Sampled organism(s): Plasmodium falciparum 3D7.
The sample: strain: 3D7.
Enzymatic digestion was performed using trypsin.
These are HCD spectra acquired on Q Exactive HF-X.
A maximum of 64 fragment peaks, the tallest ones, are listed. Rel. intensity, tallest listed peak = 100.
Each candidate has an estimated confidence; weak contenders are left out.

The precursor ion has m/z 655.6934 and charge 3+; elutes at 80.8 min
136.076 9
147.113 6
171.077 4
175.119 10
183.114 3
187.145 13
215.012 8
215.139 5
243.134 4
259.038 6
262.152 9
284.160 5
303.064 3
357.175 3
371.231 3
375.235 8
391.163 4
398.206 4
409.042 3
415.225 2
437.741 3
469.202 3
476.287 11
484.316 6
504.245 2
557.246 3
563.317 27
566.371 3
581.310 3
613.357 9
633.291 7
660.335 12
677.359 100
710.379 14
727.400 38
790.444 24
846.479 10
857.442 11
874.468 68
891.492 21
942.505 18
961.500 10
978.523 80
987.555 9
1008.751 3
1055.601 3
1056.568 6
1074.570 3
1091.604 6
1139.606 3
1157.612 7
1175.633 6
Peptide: KIEIENFISTINSTISR, 0.99
Modifications: none; Chemical formula: C86H145N23O29; Calculated mass: 1964.0579 Da; Error: +0.3 ppm; Intensity explained: 83%; Backbone bonds with an ion: 14 of 16; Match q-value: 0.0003; Protein: PRE-binding protein (PF3D7_1011800, Q8IJS7); Protein positions: 289-305; Protein's organism: Plasmodium falciparum; Measured neutral mass: 1964.058 Da
Ion assignments: y1+ = 175.119 | int(TI-CO) = 187.145 | int(TI) = 215.139 | int(IE) = 243.134 | y2+ = 262.152 | int(IEN) = 357.175 | b3+ = 371.231 | y3+ = 375.235 | int(ENF) = 391.163 | b7++ = 437.741 | y4+ = 476.287 | b4+ = 484.316 | int(IENF) = 504.245 | y5+ = 563.317 | b5+ = 613.357 | y6-NH3+ = 660.335 | y6+ = 677.359 | b6-NH3+ = 710.379 | b6+ = 727.400 | y7+ = 790.444 | a7+ = 846.479 | b7-NH3+ = 857.442 | b7+ = 874.468 | y8+ = 891.492 | y9-NH3+ = 961.500 | y9+ = 978.523 | b8+ = 987.555 | b9-H2O+ = 1056.568 | y10+ = 1091.604 | b10+ = 1175.633